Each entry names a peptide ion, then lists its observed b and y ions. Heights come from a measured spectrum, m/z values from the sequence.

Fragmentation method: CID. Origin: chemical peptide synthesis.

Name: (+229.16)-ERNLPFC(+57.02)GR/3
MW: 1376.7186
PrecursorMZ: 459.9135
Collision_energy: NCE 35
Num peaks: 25
175.119 83 y1
196.589 21 y3 2+
232.140 42 y2
258.161 375 b2 2+
270.123 21 y4 2+
315.182 666 b3 2+
318.650 448 y5 2+
359.213 187 b1
371.724 291 b4 2+
375.192 104 y6 2+
392.171 219 y3
420.250 125 b5 2+
432.213 177 y7 2+
493.785 343 b6 2+
510.264 281 y8 2+
515.314 94 b2
539.240 291 y4
573.800 385 b7 2+
602.311 614 b8 2+
629.357 42 b3
636.292 999 y5
742.441 21 b4
749.376 208 y6
863.419 94 y7
986.562 10 b6

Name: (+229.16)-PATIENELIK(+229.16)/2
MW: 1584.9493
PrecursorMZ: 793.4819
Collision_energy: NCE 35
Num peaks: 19
376.276 999 y1
398.260 339 b2
489.360 518 y2
499.308 589 b3
594.855 196 y8 2+
602.444 642 y3
612.392 482 b4
630.374 18 y9 2+
731.486 232 y4
741.434 660 b5
845.529 678 y5
855.477 214 b6
974.572 696 y6
984.520 767 b7
1087.656 428 y7
1097.604 678 b8
1188.704 428 y8
1210.688 714 b9
1259.741 143 y9

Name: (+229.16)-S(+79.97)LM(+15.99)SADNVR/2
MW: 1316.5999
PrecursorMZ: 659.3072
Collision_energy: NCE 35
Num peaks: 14
274.187 50 y2
388.230 999 y3
397.169 170 b1
503.257 130 y4
510.253 40 b2
574.294 190 y5
661.326 50 y6
744.320 120 b4
808.362 130 y7
815.357 50 b5
921.446 220 y8
930.384 460 b6
1044.427 160 b7
1143.495 110 b8

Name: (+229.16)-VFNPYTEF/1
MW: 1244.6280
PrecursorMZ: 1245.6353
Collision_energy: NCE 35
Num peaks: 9
476.307 290 b2
590.350 999 b3
656.293 150 y5
687.403 120 b4
770.336 20 y6
850.466 280 b5
917.404 20 y7
951.514 280 b6
1080.556 569 b7

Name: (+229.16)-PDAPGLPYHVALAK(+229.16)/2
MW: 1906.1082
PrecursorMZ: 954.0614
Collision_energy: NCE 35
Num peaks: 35
376.276 220 y1
442.250 999 b2
447.313 200 y2
513.287 370 b3
515.816 90 y7 2+
560.397 150 y3
564.342 30 y8 2+
589.314 90 b9 2+
610.340 40 b4
620.884 60 y9 2+
631.434 360 y4
638.848 90 b10 2+
649.395 50 y10 2+
667.361 190 b5
674.367 200 b11 2+
697.922 90 y11 2+
730.502 240 y5
733.440 120 y12 2+
766.427 20 b13 2+
780.445 599 b6
867.561 180 y6
877.498 150 b7
1030.625 40 y7
1040.561 120 b8
1127.677 879 y8
1177.620 150 b9
1240.761 70 y9
1276.689 170 b10
1297.783 160 y10
1347.726 120 b11
1394.836 649 y11
1460.810 120 b12
1465.873 599 y12
1531.847 140 b13
1580.900 20 y13

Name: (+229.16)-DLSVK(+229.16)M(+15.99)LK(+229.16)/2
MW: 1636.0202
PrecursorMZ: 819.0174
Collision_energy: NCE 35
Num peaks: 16
345.197 440 b1
376.276 999 y1
458.281 430 b2
489.360 410 y2
546.864 20 y5 2+
574.841 20 b6 2+
590.380 390 y6 2+
631.383 60 b7 2+
636.395 40 y3
644.382 50 b4
646.922 60 y7 2+
993.653 20 y4
1001.640 40 b5
1148.675 50 b6
1261.759 60 b7
1292.838 40 y7

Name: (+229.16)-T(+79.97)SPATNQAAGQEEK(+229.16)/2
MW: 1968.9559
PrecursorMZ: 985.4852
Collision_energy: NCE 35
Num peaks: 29
376.276 240 y1
411.184 400 b1
498.216 180 b2
505.318 180 y2
595.269 60 b3
634.361 200 y3
652.836 20 y10 2+
666.306 90 b4
736.881 120 y12 2+
762.419 110 y4
767.354 40 b5
780.397 40 y13 2+
819.441 659 y5
881.397 150 b6
890.478 460 y6
961.515 460 y7
1009.455 140 b7
1080.492 150 b8
1089.574 160 y8
1151.530 270 b9
1203.617 300 y9
1208.551 80 b10
1304.664 170 y10
1336.610 110 b11
1375.702 170 y11
1465.652 90 b12
1472.754 939 y12
1559.786 999 y13
1594.695 170 b13

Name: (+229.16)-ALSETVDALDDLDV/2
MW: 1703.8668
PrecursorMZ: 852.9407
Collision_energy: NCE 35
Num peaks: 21
301.207 70 b1
346.197 20 y3
414.291 60 b2
461.224 10 y4
501.323 30 b3
576.251 100 y5
630.366 100 b4
689.335 150 y6
731.414 100 b5
760.372 110 y7
830.482 999 b6
875.399 140 y8
945.509 100 b7
974.468 10 y9
1016.546 200 b8
1075.515 40 y10
1129.630 360 b9
1244.657 70 b10
1291.590 20 y12
1359.684 100 b11
1404.674 60 y13

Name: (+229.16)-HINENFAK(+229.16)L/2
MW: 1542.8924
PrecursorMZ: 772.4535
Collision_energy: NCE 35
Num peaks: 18
367.229 130 b1
480.313 90 b2
489.360 160 y2
492.759 20 b6 2+
528.277 70 b7 2+
560.397 150 y3
589.343 10 y8 2+
594.356 40 b3
706.906 999 b8 2+
707.465 300 y4
723.399 70 b4
821.508 80 y5
837.442 40 b5
950.551 40 y6
984.510 70 b6
1055.547 90 b7
1064.594 170 y7
1177.678 130 y8

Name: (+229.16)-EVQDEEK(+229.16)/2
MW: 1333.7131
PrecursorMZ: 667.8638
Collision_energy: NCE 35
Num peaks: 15
359.213 450 b1
375.198 20 y4 2+
376.276 340 y1
439.227 20 y5 2+
458.281 240 b2
488.761 30 y6 2+
505.318 370 y2
586.340 180 b3
634.361 899 y3
701.367 999 b4
749.388 220 y4
830.409 300 b5
877.446 210 y5
959.452 230 b6
976.515 410 y6

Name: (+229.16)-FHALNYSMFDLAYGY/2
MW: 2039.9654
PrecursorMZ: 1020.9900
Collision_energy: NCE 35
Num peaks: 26
377.239 10 b1
402.166 20 y3
514.298 40 b2
531.782 50 b7 2+
585.335 40 b3
586.287 20 y5
597.302 50 b8 2+
670.837 60 b9 2+
698.419 70 b4
701.314 20 y6
728.350 879 b10 2+
784.892 749 b11 2+
812.462 90 b5
820.411 999 b12 2+
848.383 20 y7
901.942 220 b13 2+
930.453 190 b14 2+
975.525 100 b6
979.423 10 y8
1062.557 40 b7
1193.598 70 b8
1340.666 60 b9
1455.693 70 b10
1456.645 40 y12
1568.777 50 b11
1639.814 40 b12

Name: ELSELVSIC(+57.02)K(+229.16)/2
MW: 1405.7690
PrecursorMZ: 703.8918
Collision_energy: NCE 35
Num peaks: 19
330.166 40 b3
376.276 330 y1
459.209 30 b4
474.791 40 y6 2+
536.306 999 y2
539.312 20 y7 2+
572.293 160 b5
582.828 50 y8 2+
639.370 90 y9 2+
649.390 260 y3
671.361 539 b6
736.422 639 y4
758.393 60 b7
835.491 250 y5
871.477 220 b8
948.575 50 y6
1031.508 160 b9
1077.618 10 y7
1164.650 10 y8